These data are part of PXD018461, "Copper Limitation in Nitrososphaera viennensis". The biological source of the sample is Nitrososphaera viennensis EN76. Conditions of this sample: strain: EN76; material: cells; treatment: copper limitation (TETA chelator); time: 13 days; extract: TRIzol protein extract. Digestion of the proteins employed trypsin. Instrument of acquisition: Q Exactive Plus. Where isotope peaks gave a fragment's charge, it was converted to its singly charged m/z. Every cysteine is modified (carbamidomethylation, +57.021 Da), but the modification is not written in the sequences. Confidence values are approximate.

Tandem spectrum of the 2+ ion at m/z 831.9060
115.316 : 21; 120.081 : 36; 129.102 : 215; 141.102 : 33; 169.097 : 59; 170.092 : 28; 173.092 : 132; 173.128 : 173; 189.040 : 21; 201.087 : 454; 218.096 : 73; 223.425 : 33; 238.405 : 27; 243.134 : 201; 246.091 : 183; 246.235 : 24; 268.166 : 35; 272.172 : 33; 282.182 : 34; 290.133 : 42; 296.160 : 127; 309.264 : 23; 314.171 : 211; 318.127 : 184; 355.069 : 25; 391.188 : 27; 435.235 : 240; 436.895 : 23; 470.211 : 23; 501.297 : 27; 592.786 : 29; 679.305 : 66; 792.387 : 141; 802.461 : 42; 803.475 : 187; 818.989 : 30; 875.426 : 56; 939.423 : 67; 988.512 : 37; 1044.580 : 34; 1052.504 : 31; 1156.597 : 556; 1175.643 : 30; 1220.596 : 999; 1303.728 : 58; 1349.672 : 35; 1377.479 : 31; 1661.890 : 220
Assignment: EALEPALM[Oxidation]LEDYPR - 99%
PTMs: oxidation on M8 | Formula: C73H115N17O25S | Calculated monoisotopic mass: 1661.7971 Da | Backbone bonds with an ion: 9 of 13 | Protein: Exosome complex component Rrp41 (ecx1, A0A060HEZ9) | Precursor neutral mass: 1661.797 Da | Order not fixed by the main ion series: E1-A2, P5-A6, E10-D11, P13-R14
Interpreted peaks: 272.172 [y2+]; 435.235 [y3+]; 679.305 [y5+]; 792.387 [y6+]; 939.423 [y7+]; 470.211 [y7++]; 1052.504 [y8+]; 1220.596 [y10+]; 201.087 [b2+]; 314.171 [b3+]; 875.426 [y7-CH4SO+]; 988.512 [y8-CH4SO+]; 1156.597 [y10-CH4SO+]; 296.160 [b3-H2O+]; 173.092 [a2+]; 141.102 [PA-CO internal]; 169.097 [PA internal]; 243.134 [LE internal]; 282.182 [PAL internal]